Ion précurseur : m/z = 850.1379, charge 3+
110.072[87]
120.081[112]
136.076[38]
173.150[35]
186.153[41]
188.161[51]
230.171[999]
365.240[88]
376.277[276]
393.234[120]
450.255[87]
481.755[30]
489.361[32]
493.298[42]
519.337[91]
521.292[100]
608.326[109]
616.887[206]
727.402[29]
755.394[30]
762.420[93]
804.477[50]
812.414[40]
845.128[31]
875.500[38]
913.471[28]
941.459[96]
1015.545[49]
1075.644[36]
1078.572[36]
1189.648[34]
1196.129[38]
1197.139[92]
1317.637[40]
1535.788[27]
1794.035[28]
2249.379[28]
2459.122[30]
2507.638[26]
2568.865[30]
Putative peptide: (+229.16)-YGASFGEFIDK(+229.16)LNEE(+14.02)K(+229.16)
Match confidence: strong
PTMs: a TMT 6/10/11-plex tag on the N-terminus, a TMT 6/10/11-plex tag on K11, methylation on E15 and a TMT 6/10/11-plex tag on K16 | Chemical formula: C109[13C]12H185N22[15N]3O34 | Calculated monoisotopic mass: 2547.3829 Da | Error: +3.5 ppm | Explained intensity: 78% | Bonds covered: 12 of 15 | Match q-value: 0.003 | Observed mass: 2547.392 Da | Residues the ladder does not order: F8-D10, N13-E14
Peak labels:
imm(F): 120.081
imm(Y): 136.076
cleaved tag: 230.171
a1: 365.240
y1: 376.277
b1: 393.234
b2: 450.255
a3: 493.298
y2: 519.337
b3: 521.292
b4: 608.326
y6^2: 616.887
a5: 727.402
b5: 755.394
y4: 762.420
y9^2: 804.477
b6: 812.414
y5: 875.500
b7: 941.459
b14^2: 1015.545

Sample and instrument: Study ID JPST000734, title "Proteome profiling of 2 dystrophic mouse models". In terms of species, the sample is from Mus musculus. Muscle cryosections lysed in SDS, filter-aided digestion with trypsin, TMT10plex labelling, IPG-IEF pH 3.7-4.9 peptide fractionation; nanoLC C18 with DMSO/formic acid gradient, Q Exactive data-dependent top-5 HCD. Enzyme used for proteolysis: trypsin. MS/MS on Q Exactive, fragmentation by HCD.